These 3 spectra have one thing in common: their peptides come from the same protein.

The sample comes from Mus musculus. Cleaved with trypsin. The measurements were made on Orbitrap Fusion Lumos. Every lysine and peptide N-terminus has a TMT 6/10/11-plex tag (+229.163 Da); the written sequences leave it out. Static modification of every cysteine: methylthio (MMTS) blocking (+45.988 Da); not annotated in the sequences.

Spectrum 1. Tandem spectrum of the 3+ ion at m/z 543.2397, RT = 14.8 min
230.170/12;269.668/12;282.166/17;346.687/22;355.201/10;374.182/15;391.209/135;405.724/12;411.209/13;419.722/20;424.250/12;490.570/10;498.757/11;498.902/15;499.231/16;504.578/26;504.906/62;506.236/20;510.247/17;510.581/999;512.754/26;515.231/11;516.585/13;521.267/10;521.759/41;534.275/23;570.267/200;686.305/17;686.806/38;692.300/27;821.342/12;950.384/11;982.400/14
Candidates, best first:
- GHREEGEDFS[+79.9663]R, probability 99%
Fragment assignments: 230.170 is intact tag, 282.166 is b3-NH3++, 346.687 is b4-NH3++, 355.201 is b4++, 391.209 is y3-H3PO4, 411.209 is b5-NH3++, 419.722 is b5++, 424.250 is b2, 506.236 is y4-H3PO4, 510.581 is p-H3PO4+++, 512.754 is b7++, 570.267 is b8++, 692.300 is y6-H3PO4, 821.342 is y7-H3PO4, 950.384 is y8-H3PO4

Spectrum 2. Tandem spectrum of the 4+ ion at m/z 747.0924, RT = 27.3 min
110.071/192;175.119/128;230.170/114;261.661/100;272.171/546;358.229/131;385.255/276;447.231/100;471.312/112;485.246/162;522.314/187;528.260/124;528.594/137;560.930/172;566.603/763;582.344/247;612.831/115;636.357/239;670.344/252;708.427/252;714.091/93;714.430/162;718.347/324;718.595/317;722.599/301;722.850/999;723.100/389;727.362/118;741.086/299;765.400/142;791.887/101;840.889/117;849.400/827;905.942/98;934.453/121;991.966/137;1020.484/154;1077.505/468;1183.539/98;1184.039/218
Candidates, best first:
- QLHGHREHDNEDLGDS[+79.9663]AENHLPR, probability 99%
Fragment assignments: 110.071 is Imm-H, 175.119 is y1, 230.170 is intact tag, 261.661 is y4++, 272.171 is y2, 358.229 is b1, 385.255 is y3, 447.231 is b9+++, 471.312 is b2, 485.246 is b10+++, 522.314 is y4, 528.260 is b11+++, 528.594 is b11+++ iso1, 566.603 is b12+++, 612.831 is b8++, 636.357 is y5, 670.344 is b9++, 722.599 is p-H3PO4++++, 722.850 is p-H3PO4++++ iso1, 723.100 is p-H3PO4++++ iso2, 727.362 is b10++, 765.400 is y6, 791.887 is b11++, 840.889 is b12-NH3++, 849.400 is b12++, 905.942 is b13++, 934.453 is b14++, 991.966 is b15++, 1020.484 is y9-H3PO4, 1077.505 is y10-H3PO4, 1183.539 is b19-H3PO4++, 1184.039 is b19-H3PO4++ iso1

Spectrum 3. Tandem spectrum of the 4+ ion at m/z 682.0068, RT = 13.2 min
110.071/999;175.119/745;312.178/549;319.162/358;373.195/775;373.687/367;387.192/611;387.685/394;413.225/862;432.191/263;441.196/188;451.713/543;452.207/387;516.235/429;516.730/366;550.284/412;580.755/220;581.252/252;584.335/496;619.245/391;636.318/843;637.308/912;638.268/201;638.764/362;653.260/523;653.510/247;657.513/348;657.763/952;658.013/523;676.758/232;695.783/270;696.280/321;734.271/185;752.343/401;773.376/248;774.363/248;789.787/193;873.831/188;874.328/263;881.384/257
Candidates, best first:
- YQDHEEEDDGDS[+79.9663]DEDSHTHR, probability 99%
Fragment assignments: 110.071 is Imm-H, 175.119 is y1, 312.178 is y2, 319.162 is y5++, 387.192 is b4++, 413.225 is y3, 432.191 is y7-H2O++, 441.196 is y7++, 451.713 is b5++, 516.235 is b6++, 550.284 is y4, 580.755 is b7++, 581.252 is b7++ iso1, 619.245 is y11-H3PO4++, 636.318 is b3, 638.268 is b8++, 657.513 is p-H3PO4++++, 657.763 is p-H3PO4++++ iso1, 658.013 is p-H3PO4++++ iso2, 676.758 is y12-H3PO4++, 695.783 is b9++, 696.280 is b9++ iso1, 734.271 is y13-H3PO4++, 752.343 is y6, 773.376 is b4, 873.831 is b13-H3PO4++, 874.328 is b13-H3PO4++ iso1, 881.384 is y7

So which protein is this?
Histidine rich calcium binding protein (Hrc, G5E8J6).

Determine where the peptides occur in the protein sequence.
GHREEGEDFSR (72-82), QLHGHREHDNEDLGDSAENHLPR (114-136), YQDHEEEDDGDSDEDSHTHR (238-257).

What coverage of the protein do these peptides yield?
The coverage comes to 54 of 738 residues, or 7%.